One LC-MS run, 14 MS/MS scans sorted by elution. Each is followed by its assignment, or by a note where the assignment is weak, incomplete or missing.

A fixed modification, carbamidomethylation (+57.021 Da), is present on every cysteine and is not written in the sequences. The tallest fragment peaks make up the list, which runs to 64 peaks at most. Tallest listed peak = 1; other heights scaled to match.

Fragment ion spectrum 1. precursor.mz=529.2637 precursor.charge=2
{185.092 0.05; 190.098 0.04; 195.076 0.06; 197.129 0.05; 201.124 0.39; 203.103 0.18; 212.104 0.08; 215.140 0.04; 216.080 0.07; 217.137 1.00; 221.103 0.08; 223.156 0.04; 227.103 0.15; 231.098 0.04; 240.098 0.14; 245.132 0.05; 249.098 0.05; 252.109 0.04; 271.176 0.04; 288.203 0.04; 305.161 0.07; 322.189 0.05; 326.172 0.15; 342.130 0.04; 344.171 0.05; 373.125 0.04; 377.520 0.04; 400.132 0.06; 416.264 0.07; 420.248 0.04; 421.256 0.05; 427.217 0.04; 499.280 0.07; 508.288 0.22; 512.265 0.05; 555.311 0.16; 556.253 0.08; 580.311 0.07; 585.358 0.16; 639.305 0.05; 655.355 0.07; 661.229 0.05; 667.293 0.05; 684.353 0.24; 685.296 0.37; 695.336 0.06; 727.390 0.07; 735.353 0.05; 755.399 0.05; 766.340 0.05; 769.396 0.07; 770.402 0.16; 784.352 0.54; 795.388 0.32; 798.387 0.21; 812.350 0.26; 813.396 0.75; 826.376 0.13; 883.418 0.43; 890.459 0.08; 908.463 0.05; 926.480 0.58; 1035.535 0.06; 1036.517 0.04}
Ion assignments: y4 at 420.248, y6 at 684.353, y7 at 813.396, y8 at 926.480, b2 at 245.132, b7 at 812.350, y7-H2O at 795.388, y8-H2O at 908.463, a2 at 217.137, a7 at 784.352
Assignment: MLEEISSVK with a sodium ion in place of a proton (+21.982 Da); the site is not settled
Probability: 0.90

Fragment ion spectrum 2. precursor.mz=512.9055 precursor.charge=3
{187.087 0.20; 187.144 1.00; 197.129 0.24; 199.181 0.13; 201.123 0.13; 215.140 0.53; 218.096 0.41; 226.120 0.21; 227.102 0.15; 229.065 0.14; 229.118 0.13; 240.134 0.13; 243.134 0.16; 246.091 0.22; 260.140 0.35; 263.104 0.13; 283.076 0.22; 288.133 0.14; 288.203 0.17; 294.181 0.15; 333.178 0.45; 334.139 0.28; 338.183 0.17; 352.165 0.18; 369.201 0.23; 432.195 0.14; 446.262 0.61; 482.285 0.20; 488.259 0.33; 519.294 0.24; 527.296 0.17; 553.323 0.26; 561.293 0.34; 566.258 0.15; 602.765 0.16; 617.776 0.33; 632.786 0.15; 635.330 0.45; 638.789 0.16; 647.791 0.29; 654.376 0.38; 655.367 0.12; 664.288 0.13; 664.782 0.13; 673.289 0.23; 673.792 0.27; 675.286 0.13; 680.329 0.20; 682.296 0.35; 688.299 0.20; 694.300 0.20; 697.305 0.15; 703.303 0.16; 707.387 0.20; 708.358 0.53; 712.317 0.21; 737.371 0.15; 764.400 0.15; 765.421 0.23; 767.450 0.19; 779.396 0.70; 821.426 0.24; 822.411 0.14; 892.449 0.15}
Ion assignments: nothing assigned
Assignment: not identified

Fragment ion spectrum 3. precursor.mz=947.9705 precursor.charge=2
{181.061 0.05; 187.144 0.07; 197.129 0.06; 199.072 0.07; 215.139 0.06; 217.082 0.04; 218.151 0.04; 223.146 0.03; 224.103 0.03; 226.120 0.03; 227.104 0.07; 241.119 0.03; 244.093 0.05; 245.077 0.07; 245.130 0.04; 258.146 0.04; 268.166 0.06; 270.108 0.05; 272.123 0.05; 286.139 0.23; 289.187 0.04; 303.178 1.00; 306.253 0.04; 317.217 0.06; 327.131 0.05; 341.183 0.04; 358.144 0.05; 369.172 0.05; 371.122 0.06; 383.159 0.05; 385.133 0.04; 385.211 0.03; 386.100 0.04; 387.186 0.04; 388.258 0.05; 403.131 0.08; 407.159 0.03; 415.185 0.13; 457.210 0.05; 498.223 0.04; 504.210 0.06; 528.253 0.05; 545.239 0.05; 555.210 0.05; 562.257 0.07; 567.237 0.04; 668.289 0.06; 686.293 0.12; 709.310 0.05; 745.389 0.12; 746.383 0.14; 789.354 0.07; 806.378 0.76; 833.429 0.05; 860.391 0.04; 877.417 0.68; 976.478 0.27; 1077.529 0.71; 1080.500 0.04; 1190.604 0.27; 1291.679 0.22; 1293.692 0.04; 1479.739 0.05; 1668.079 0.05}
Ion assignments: y2 at 303.178, y5 at 562.257, y7 at 806.378, y8 at 877.417, y9 at 976.478, y10 at 1077.529, y11 at 1190.604, y14 at 1479.739, b3 at 286.139, b4 at 415.185, y7-NH3 at 789.354, y8-NH3 at 860.391, b7-H2O at 686.293, a3 at 258.146, a4 at 387.186, TI-CO internal at 187.144, TI-H2O internal at 197.129, ES-H2O internal at 199.072, TI internal at 215.139, ES internal at 217.082, DQ internal at 244.093, DE internal at 245.077, PF internal at 245.130, VAP internal at 268.166, FGSD internal at 407.159, PFGSD internal at 504.210
Assignment: IGDESTTITVAPFGSDQR via the M+1 peak
Probability: 0.99
Formula: C80H128N22O31
Explained intensity: 71%
Cleavages seen: 9 of 17

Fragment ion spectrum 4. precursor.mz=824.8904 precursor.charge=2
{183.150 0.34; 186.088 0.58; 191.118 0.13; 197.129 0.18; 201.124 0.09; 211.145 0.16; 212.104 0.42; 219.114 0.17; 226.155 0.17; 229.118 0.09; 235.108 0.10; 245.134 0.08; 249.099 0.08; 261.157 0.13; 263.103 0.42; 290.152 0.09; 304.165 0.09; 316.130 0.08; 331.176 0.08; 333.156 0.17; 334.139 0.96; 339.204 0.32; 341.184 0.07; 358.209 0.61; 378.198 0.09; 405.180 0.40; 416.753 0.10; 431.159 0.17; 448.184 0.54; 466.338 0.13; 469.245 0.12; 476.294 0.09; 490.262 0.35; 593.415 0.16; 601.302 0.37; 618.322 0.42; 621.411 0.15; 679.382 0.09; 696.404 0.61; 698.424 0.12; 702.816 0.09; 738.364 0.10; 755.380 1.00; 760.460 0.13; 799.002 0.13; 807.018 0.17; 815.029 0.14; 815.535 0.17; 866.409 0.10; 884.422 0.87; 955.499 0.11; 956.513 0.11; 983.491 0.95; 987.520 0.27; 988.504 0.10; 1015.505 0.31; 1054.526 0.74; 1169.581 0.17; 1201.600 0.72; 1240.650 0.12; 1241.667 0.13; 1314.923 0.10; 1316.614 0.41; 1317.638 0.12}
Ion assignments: y2 at 304.165, y4 at 490.262, y5 at 618.322, y6 at 755.380, y7 at 884.422, y8 at 983.491, y9 at 1054.526, y10 at 1201.600, y10++ at 601.302, y11 at 1316.614, b2 at 186.088, b3 at 333.156, b4 at 448.184, y7-H2O at 866.409, AF-CO internal at 191.118, VE-CO internal at 201.124, AF internal at 219.114, VE internal at 229.118, FD-CO internal at 235.108, FD internal at 263.103, AFD internal at 334.139
Assignment: (+43.01)-AAFDFAVEHQSVER
Probability: 0.85
Formula: C72H105N21O24
Explained intensity: 55%
Cleavages seen: 10 of 13

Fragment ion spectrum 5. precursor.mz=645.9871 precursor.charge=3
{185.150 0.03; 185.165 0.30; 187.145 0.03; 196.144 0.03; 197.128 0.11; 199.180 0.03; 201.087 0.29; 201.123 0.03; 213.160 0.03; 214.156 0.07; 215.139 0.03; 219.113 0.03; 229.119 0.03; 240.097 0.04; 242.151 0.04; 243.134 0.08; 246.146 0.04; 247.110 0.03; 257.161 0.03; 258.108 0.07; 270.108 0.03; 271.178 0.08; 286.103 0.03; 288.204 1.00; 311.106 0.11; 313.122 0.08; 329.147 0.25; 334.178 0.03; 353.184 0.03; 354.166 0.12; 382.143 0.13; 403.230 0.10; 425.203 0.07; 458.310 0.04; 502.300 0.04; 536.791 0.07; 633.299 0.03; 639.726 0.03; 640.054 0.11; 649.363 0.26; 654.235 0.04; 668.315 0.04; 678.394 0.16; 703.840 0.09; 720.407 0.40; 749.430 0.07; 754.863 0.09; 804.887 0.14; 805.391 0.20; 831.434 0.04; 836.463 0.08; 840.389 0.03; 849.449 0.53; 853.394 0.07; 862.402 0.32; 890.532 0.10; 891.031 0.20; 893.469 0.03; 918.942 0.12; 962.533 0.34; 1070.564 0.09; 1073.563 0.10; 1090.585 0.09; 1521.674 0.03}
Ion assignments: y4 at 458.310, y6 at 678.394, y7 at 749.430, y8 at 836.463, y10 at 1070.564, y13++ at 668.315, y14++ at 703.840, y16++ at 804.887, y17++ at 862.402, y18++ at 918.942, b2 at 213.160, y2-NH3 at 257.161, y17-H2O++ at 853.394, a2 at 185.165, GYL internal at 334.178, y16++ iso1 at 805.391
Assignment: VIDTTAAGDSFSAGYLAVR + a sodium ion in place of a proton (+21.982 Da) (site open)
Probability: 0.90

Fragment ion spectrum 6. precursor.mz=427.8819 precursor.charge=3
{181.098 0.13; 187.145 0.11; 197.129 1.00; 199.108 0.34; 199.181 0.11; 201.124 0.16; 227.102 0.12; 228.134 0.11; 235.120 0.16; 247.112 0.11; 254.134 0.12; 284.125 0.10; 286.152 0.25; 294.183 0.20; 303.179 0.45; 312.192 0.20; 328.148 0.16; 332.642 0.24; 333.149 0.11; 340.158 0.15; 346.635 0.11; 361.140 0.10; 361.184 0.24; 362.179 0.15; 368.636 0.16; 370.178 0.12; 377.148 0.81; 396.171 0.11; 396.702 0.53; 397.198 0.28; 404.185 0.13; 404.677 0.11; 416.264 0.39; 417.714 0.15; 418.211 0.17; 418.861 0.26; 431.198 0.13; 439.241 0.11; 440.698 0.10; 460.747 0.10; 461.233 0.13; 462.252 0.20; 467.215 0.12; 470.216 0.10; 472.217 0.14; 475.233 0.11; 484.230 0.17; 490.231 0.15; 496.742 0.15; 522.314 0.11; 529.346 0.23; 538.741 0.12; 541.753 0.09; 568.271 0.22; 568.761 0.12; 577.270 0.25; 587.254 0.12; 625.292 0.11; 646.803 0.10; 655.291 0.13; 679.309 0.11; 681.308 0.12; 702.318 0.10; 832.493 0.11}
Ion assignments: y3 at 303.179, y4 at 416.264, y5 at 529.346, y7++ at 370.178, y9++ at 484.230, y10++ at 577.270, b6++ at 377.148, b8++ at 490.231, y3-NH3 at 286.152, y6-NH3++ at 333.149, y8-H2O++ at 417.714, y10-H2O++ at 568.271, y10-NH3++ at 568.761, b6-NH3++ at 368.636, WDLG internal at 472.217
Assignment: KWDLGDIIGAR, carrying a calcium ion in place of two protons (+37.947 Da) at an undetermined site
Probability: 0.90

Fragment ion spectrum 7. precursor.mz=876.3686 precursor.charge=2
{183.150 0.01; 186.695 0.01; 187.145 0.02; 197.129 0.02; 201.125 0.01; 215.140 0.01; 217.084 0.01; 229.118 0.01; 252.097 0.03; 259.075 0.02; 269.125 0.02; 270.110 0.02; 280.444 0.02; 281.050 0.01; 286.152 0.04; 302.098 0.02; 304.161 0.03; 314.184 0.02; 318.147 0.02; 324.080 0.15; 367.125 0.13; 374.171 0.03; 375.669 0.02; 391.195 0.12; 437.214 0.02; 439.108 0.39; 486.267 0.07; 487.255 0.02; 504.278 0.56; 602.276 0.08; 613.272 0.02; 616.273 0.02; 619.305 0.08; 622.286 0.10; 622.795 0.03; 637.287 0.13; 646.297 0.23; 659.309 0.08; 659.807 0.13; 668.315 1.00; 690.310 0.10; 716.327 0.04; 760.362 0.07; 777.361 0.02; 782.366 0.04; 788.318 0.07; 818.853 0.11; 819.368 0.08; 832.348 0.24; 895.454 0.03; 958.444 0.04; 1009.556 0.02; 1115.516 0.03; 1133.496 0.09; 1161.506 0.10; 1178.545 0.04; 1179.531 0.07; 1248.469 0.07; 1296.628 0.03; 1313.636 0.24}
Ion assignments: y2 at 304.161, y3 at 391.195, y4 at 504.278, y5 at 619.305, y6 at 782.366, y7 at 895.454, y11 at 1313.636, b3 at 324.080, b4 at 439.108, b11 at 1248.469, y2-H2O at 286.152, y3-NH3 at 374.171, y4-H2O at 486.267, y4-NH3 at 487.255, y5-NH3 at 602.276, DPG internal at 270.110, GED internal at 302.098, PGY internal at 318.147
Assignment: DGEDPGYTLYDLSER and a sodium ion in place of a proton (+21.982 Da), position not fixed by the fragments
Probability: 0.90

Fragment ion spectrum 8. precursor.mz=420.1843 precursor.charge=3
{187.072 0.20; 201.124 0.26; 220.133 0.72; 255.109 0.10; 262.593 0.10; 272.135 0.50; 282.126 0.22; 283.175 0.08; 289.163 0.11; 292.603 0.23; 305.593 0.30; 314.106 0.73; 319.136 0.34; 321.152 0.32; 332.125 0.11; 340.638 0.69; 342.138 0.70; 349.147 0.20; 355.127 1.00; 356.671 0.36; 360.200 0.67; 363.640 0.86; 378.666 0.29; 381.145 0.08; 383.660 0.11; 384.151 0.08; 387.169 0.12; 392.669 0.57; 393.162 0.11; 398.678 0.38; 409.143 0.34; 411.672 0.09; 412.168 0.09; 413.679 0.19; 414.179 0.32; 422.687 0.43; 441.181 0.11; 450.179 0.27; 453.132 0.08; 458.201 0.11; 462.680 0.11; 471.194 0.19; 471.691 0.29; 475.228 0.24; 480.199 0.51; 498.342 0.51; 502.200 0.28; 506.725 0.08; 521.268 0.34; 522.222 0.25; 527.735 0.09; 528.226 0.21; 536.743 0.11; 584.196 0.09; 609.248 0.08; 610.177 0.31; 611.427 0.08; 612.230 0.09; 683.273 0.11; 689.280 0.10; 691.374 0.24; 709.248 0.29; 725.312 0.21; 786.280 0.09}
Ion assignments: y2 at 289.163, y3 at 360.200, y4 at 475.228, y8++ at 480.199, y9++ at 536.743, b2 at 187.072, b4 at 453.132, y2-NH3 at 272.135, y4-NH3 at 458.201, y8-H2O++ at 471.194, y8-NH3++ at 471.691, y9-H2O++ at 527.735, y9-NH3++ at 528.226, parent-H2O+++ at 414.179, AID(+37.95)A internal at 409.143
Assignment: DAIDALFDANR and a calcium ion in place of two protons (+37.947 Da), position not fixed by the fragments
Probability: 0.90

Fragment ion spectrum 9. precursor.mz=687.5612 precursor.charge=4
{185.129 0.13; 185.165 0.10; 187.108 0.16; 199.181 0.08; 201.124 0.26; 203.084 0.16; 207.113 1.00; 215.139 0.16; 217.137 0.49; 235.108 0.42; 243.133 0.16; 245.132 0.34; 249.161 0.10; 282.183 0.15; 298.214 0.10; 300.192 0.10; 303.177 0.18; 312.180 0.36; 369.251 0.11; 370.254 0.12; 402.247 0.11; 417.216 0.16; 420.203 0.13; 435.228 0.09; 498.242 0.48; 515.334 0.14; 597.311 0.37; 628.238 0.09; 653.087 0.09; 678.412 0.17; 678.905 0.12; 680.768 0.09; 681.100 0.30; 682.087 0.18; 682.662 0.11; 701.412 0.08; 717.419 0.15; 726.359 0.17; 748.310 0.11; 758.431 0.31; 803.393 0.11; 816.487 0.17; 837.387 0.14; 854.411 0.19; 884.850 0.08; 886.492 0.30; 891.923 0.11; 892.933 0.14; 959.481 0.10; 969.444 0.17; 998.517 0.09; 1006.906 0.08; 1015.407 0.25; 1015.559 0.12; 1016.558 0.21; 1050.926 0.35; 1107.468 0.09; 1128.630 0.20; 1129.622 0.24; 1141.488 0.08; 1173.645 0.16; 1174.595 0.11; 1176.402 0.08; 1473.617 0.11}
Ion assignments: y2 at 312.180, y4 at 498.242, y5 at 597.311, y6 at 726.359, y7 at 854.411, y8 at 969.444, y10 at 1141.488, y14 at 1473.617, y17++ at 884.850, y20++ at 1015.407, y21++ at 1050.926, y22++ at 1107.468, b2 at 235.108, b4 at 435.228, y7-NH3 at 837.387, b4-H2O at 417.216, a2 at 207.113, ISV-H2O internal at 282.183, ISV internal at 300.192
Assignment: SFISVIAGGFGTDGSSTGDDQEVGEHR and a sodium ion in place of a proton (+21.982 Da), position not fixed by the fragments
Probability: 0.90

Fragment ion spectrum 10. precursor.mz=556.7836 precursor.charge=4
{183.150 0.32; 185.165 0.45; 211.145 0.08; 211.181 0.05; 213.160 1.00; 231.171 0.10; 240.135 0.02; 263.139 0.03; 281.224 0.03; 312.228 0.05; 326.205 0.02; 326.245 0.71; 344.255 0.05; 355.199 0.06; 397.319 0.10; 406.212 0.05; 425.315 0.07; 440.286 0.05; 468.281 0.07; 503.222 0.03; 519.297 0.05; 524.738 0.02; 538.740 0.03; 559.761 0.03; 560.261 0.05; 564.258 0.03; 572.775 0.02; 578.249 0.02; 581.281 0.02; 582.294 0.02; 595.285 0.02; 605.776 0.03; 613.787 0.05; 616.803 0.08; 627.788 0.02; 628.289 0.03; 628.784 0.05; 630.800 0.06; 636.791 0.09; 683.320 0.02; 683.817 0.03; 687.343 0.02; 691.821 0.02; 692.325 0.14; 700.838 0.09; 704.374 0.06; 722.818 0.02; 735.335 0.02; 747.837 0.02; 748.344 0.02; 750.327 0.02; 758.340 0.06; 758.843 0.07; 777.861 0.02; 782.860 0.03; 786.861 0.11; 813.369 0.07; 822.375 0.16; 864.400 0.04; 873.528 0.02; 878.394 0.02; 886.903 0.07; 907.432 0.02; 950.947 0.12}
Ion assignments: nothing assigned
Assignment: unidentified

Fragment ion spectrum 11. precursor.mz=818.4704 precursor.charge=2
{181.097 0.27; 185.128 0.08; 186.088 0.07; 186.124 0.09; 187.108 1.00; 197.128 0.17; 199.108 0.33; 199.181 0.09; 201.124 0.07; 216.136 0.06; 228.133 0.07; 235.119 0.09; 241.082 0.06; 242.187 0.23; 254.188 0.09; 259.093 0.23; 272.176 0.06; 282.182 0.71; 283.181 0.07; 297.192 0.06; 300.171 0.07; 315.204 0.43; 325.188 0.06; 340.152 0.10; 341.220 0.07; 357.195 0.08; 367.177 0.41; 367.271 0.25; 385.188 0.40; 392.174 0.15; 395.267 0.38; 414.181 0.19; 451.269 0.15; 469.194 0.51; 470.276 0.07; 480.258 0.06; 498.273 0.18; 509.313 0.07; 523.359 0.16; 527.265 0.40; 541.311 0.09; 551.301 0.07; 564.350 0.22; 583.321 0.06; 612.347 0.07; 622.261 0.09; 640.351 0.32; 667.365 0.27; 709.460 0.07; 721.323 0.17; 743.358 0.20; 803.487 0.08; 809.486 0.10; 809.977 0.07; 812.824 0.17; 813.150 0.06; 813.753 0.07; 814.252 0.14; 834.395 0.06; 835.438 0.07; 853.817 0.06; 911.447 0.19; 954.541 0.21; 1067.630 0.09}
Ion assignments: y2 at 187.108, y3 at 315.204, y7 at 709.460, y10 at 954.541, y11 at 1067.630, b2 at 185.128, b3 at 282.182, y3-H2O at 297.192, b5-H2O at 551.301, a3 at 254.188, LGG internal at 228.133, WLG internal at 357.195, PTW-H2O internal at 367.177, PTW internal at 385.188, PAII internal at 395.267, PTWL internal at 498.273, PAIIK internal at 523.359
Assignment: LAPTWLGGMPAIIKPA
Probability: 0.75

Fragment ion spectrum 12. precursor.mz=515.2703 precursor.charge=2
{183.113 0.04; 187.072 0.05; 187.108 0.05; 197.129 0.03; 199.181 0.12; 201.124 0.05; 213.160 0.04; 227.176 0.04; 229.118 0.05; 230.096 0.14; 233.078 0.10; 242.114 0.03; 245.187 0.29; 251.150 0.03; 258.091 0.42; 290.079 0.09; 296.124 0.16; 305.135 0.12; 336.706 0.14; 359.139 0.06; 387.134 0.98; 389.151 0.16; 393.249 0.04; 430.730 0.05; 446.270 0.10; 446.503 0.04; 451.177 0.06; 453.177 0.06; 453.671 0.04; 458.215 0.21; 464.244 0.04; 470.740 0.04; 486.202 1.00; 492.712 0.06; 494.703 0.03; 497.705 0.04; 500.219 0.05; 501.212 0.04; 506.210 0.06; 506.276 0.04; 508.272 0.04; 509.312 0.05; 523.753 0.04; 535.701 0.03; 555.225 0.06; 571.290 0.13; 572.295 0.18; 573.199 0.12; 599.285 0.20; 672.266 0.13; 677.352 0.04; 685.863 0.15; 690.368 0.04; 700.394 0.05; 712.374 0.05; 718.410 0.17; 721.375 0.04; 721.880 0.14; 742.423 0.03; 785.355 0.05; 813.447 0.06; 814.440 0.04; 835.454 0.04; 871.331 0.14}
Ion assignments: y2 at 245.187, b2 at 187.072, b5 at 573.199, b6 at 672.266, b7 at 785.355, y2-H2O at 227.176
Assignment: DAPCEVILL
Probability: 0.60

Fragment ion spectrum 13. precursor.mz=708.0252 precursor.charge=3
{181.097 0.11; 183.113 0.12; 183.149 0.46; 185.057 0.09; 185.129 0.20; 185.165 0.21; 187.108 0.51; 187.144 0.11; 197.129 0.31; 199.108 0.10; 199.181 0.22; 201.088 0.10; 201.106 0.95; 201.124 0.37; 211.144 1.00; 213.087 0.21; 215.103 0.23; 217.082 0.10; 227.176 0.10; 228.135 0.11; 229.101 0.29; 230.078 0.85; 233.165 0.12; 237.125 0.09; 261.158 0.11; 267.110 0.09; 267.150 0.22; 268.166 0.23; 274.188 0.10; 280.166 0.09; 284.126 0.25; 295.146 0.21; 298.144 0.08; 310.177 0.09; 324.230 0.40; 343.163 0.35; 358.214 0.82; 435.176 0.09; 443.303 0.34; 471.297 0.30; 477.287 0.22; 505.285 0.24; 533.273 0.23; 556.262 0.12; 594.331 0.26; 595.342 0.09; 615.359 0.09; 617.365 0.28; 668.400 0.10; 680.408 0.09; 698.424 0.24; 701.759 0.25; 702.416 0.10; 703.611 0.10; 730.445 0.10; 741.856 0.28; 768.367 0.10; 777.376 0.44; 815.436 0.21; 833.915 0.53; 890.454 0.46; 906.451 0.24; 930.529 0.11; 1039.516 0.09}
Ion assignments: y5 at 617.365, y6 at 730.445, y8 at 930.529, y14++ at 741.856, y15++ at 777.376, y16++ at 833.915, y17++ at 890.454, b2 at 230.078, b3 at 343.163, y15-H2O++ at 768.367
Assignment: DNLLLASPGSSDEALSEILR + a sodium ion in place of a proton (+21.982 Da) (site open)
Probability: 0.40

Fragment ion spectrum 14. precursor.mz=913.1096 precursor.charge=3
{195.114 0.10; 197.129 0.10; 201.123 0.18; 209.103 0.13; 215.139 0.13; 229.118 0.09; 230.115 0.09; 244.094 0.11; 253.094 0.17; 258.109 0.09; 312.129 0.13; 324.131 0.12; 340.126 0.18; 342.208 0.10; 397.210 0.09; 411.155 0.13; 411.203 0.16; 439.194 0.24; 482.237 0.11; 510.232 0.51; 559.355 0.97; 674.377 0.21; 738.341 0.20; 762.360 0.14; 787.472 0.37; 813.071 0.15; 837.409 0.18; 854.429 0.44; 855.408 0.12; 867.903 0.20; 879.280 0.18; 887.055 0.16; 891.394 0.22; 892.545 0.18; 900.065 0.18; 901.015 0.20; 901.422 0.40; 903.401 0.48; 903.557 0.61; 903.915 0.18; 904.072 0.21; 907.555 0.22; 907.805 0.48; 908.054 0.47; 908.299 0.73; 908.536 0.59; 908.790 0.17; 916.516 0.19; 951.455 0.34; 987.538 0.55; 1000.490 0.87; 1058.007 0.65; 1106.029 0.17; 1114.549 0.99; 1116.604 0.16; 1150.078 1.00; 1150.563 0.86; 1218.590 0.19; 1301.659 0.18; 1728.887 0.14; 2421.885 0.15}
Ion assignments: y5 at 559.355, y6 at 674.377, y7 at 787.472, y8 at 916.516, y9 at 987.538, y10 at 1116.604, y12 at 1301.659, y14++ at 762.360, y16++ at 901.422, y18++ at 1000.490, y19++ at 1058.007, y20++ at 1114.549, y21++ at 1150.078, y22++ at 1218.590, b4 at 439.194, b5 at 510.232, b7 at 738.341, b8 at 837.409, y3-NH3 at 342.208, y20-NH3++ at 1106.029, a5 at 482.237, SI internal at 201.123, HA internal at 209.103, LD internal at 229.118, NE internal at 244.094, DH internal at 253.094, DHA internal at 324.131, SDH internal at 340.126
Assignment: VSDHALDVVMFAEANEAELDSILAR with a sodium ion in place of a proton (+21.982 Da) (unlocalised)
Probability: 0.90

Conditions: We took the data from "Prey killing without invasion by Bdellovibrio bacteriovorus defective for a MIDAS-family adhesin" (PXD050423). The sample: organism: Escherichia coli prey with Bdellovibrio bacteriovorus predator; strain: B. bacteriovorus HD100 Δbd0875 on E. coli S17-1; material: empty bdelloplasts enriched by Percoll gradient; genotype: predator deletion of bd0875 (MIDAS adhesin). Enzymatic digestion was performed using trypsin. The measurements used Q Exactive as the mass spectrometer and HCD for fragmentation.